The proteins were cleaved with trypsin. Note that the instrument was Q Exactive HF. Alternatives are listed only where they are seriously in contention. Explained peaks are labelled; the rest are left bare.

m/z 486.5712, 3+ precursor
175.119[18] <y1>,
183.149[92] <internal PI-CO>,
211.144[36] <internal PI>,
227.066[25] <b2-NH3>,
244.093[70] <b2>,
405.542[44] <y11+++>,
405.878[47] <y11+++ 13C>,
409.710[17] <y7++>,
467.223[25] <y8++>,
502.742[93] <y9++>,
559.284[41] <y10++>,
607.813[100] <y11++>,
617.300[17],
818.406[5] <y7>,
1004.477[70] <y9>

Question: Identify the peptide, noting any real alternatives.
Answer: DQPIADNNTKEGR
Confidence: 99%
Other possibilities: none found